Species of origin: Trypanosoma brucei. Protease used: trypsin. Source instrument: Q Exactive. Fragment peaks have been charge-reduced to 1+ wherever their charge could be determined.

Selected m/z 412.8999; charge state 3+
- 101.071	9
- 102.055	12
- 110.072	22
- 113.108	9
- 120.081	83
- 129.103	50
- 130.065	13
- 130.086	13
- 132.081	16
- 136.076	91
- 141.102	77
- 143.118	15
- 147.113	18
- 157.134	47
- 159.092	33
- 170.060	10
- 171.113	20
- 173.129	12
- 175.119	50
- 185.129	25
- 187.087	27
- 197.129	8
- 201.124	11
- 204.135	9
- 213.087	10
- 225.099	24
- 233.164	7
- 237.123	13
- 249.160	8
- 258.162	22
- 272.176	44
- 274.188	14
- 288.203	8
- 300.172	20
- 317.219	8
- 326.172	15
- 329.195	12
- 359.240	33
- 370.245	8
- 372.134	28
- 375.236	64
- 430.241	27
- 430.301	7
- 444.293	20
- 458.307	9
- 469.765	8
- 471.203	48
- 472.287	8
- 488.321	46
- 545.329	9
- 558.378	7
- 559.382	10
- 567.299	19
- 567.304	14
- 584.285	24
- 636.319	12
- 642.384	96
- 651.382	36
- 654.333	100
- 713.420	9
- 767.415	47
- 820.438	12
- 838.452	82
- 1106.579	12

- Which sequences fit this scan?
  LWVAISHTGPR
Estimated probability: 99%

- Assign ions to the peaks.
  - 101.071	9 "unknown"
- 102.055	12 "unknown"
- 110.072	22 "Imm-H"
- 113.108	9 "unknown"
- 120.081	83 "unknown"
- 129.103	50 "unknown"
- 130.065	13 "unknown"
- 130.086	13 "unknown"
- 132.081	16 "unknown"
- 136.076	91 "unknown"
- 141.102	77 "unknown"
- 143.118	15 "unknown"
- 147.113	18 "unknown"
- 157.134	47 "unknown"
- 159.092	33 "Imm-W"
- 170.060	10 "unknown"
- 171.113	20 "unknown"
- 173.129	12 "unknown"
- 175.119	50 "y1+"
- 185.129	25 "unknown"
- 187.087	27 "unknown"
- 197.129	8 "unknown"
- 201.124	11 "unknown"
- 204.135	9 "unknown"
- 213.087	10 "unknown"
- 225.099	24 "unknown"
- 233.164	7 "unknown"
- 237.123	13 "unknown"
- 249.160	8 "unknown"
- 258.162	22 "unknown"
- 272.176	44 "y2+"
- 274.188	14 "unknown"
- 288.203	8 "unknown"
- 300.172	20 "b2+"
- 317.219	8 "unknown"
- 326.172	15 "unknown"
- 329.195	12 "y3+"
- 359.240	33 "unknown"
- 370.245	8 "unknown"
- 372.134	28 "unknown"
- 375.236	64 "unknown"
- 430.241	27 "y4+"
- 430.301	7 "unknown"
- 444.293	20 "unknown"
- 458.307	9 "unknown"
- 469.765	8 "unknown"
- 471.203	48 "unknown"
- 472.287	8 "unknown"
- 488.321	46 "unknown"
- 545.329	9 "unknown"
- 558.378	7 "unknown"
- 559.382	10 "unknown"
- 567.299	19 "y5+"
- 567.304	14 "unknown"
- 584.285	24 "unknown"
- 636.319	12 "y6-H2O+"
- 642.384	96 "unknown"
- 651.382	36 "unknown"
- 654.333	100 "y6+"
- 713.420	9 "unknown"
- 767.415	47 "y7+"
- 820.438	12 "y8-H2O+"
- 838.452	82 "y8+"
- 1106.579	12 "y10-NH3+"